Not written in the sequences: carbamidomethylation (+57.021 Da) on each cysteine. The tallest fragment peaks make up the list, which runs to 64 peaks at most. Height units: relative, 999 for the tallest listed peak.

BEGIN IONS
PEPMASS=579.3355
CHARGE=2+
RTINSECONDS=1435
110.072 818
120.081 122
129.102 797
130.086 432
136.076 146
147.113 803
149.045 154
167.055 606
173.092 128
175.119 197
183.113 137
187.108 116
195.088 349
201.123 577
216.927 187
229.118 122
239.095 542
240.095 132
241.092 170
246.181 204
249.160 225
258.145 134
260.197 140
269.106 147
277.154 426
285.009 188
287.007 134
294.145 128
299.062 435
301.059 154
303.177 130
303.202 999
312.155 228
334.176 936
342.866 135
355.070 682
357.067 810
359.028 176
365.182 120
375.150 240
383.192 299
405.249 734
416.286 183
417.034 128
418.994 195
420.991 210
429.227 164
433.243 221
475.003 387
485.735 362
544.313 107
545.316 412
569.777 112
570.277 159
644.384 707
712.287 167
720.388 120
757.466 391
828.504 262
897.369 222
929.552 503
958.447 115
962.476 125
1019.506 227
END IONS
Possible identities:
- EVTAIVK(+114.04)QR: 99%
Modified residues: a diglycine remnant of ubiquitin on K7
Mass error: +0.0 ppm
Bond coverage: 7 of 8
Marked peaks: 644.384 -> y(4) | 201.123 -> a(2) | 929.552 -> y(7) | 545.316 -> y(3) | 757.466 -> y(5) | 383.192 -> b(4)-18 | 828.504 -> y(6) | 312.155 -> b(3)-18 | 175.119 -> y(1) | 303.177 -> y(2) | 229.118 -> b(2)

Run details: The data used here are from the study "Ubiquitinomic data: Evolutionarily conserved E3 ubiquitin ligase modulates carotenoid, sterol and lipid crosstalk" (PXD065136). Sample species: Phaffia rhodozyma. Experimental condition: strain: CBS 6938; genotype: wild type; material: cells; time: 12 h culture; extract: K-ε-GG ubiquitin remnant peptide enrichment. Digestion enzyme: trypsin. Acquired on Q Exactive HF-X with HCD.